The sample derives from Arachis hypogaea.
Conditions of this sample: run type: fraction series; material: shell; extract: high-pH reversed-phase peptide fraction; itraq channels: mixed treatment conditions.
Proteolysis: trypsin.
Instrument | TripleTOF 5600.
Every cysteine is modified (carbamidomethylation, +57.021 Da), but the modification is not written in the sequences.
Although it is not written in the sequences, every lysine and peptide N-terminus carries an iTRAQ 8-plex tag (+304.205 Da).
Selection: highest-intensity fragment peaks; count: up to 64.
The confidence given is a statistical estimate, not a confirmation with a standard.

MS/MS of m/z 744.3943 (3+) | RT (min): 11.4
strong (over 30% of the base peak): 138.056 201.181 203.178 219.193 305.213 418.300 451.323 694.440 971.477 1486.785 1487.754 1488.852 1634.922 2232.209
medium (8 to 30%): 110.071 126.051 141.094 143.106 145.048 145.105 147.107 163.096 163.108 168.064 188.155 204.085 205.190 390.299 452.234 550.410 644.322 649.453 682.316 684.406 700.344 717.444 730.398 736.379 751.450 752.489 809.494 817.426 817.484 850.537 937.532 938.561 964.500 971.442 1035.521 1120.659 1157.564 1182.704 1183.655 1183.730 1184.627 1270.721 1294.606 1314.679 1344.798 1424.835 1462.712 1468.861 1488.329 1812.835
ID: LHEGDDWHSVGGSVK
Match probability: 99%
Modified residues: only the fixed ones; Elemental formula: C84[13C]14H151N27[15N]2O30; Calculated mass: 2230.1592 Da; Precursor error: +0.8 ppm; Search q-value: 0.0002; Precursor neutral mass: 2230.161 Da; Stretches of unproven order: H2-E3, G4-D6, G12-V14
Fragment assignments: 110.071 is imm H, 305.213 is tag ion, 390.299 is a1, 418.300 is b1, 451.323 is y1, 682.316 is b9-H2O++, 684.406 is b3, 694.440 is y4, 751.450 is y5, 850.537 is y6, 971.477 is b6, 1157.564 is b7, 1294.606 is b8, 1462.712 is b10-H2O